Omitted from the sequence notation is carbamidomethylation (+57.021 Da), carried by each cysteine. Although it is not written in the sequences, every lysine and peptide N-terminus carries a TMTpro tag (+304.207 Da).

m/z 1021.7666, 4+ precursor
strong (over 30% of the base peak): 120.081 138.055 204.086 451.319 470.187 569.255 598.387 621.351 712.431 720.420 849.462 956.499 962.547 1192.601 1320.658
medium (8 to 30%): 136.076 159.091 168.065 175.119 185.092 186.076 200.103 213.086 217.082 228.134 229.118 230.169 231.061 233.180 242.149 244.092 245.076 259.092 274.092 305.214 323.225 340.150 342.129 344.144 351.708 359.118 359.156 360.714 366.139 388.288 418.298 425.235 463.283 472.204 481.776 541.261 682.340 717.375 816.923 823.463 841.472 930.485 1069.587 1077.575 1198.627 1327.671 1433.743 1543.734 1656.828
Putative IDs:
1. SAGTVELDDQIQANLPDEQVLSEEEIDENFK [confident, 99%]
Modified residues: only the fixed ones | Chemical formula: C163[13C]14H281N39[15N]4O66 | Precursor mass error: +1.7 ppm | Bond coverage: 19 of 30 | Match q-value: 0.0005
Peak labels: 120.081 imm(F) | 185.092 PD-28 internal | 200.103 QA internal | 213.086 PD internal | 217.082 SE internal | 228.134 NL internal | 229.118 VE internal | 231.061 DD internal | 242.149 QI internal | 244.092 DQ internal | 245.076 DE internal | 259.092 EE internal | 305.214 whole tag | 342.129 PDE internal | 344.144 LDD internal | 359.118 DDQ internal | 451.319 y_1 | 463.283 b_2 | 470.187 PDEQ internal | 472.204 LDDQ internal | 569.255 PDEQV internal | 598.387 y_2 | 621.351 b_4 | 682.340 PDEQVL internal | 712.431 y_3 | 720.420 b_5 | 823.463 y_4-18 | 841.472 y_4 | 849.462 b_6 | 956.499 y_5 | 962.547 b_7 | 1069.587 y_6 | 1077.575 b_8 | 1192.601 b_9 | 1198.627 y_7 | 1320.658 b_10 | 1327.671 y_8 | 1433.743 b_11 | 1543.734 y_10 | 1656.828 y_11

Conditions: The sample material stems from Homo sapiens. Digestion protease: trypsin. Instrument: Orbitrap Exploris 480 (fragmentation by HCD).